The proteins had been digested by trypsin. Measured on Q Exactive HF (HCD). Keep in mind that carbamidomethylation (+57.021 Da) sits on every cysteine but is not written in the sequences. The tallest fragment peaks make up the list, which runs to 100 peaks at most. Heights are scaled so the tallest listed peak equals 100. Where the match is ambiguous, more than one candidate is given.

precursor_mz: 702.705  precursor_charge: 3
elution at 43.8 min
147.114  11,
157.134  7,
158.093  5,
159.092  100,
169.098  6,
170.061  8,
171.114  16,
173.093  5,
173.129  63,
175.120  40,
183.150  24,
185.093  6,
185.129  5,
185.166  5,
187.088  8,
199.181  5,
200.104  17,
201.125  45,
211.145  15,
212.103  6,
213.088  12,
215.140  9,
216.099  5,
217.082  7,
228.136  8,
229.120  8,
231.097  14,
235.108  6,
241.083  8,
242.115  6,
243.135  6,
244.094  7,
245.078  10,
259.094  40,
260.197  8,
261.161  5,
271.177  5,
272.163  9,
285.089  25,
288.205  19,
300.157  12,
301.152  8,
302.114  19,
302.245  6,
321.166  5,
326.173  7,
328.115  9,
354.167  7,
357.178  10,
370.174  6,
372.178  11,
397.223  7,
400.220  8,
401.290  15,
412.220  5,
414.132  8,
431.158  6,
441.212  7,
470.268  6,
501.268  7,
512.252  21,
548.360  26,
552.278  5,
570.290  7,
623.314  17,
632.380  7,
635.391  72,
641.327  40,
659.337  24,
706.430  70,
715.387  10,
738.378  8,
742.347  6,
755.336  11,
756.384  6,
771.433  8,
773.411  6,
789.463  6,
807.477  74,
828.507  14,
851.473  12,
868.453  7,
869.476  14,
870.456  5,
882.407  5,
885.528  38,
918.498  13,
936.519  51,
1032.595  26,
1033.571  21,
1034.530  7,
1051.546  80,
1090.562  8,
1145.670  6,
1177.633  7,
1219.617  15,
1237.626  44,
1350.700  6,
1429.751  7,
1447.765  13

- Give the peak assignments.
  159.092 imm(W), 1051.546 y9+, 807.477 y7+, 635.391 y5+, 706.430 y6+, 173.129 a2+, 936.519 y8+, 201.125 b2+, 1237.626 y10+, 641.327 b7-H2O+, 175.120 y1+, 548.360 y4+, 183.150 int. PI-CO, 659.337 b7+, 512.252 int. PIWD, 288.205 y2+, 302.114 int. WD, 200.104 int. AQ, 171.114 int. VA, 211.145 int. PI, 1219.617 y10-H2O+, 401.290 y3+, 231.097 int. ET, 869.476 b9+, 918.498 y8-H2O+, 1447.765 y12+, 851.473 b9-H2O+, 213.088 int. ET-H2O, 715.387 y12-H2O++, 245.078 int. DE, 357.178 int. TSAP, 272.163 b3+, 400.220 b4+, 301.152 int. AQT, 738.378 b8-H2O+, 501.268 b5+, 217.082 int. DE-CO, 570.290 b6-H2O+, 1429.751 y12-H2O+, 397.223 int. PIW, 1034.530 y9-NH3+, 742.347 int. PIWDET, 1350.700 y11+, 756.384 b8+, 789.463 y7-H2O+, 169.098 int. AP, 235.108 int. SF, 431.158 int. WDE, 158.093 y1-NH3+, 173.093 int. TA, 271.177 y2-NH3+, 261.161 int. FL

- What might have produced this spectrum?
  TVAQTSAPIWDETASFLIR
Match probability: 99%

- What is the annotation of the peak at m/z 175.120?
  m/z 175.120 is assigned as y1+, that is, the last residue (R), charge 1+.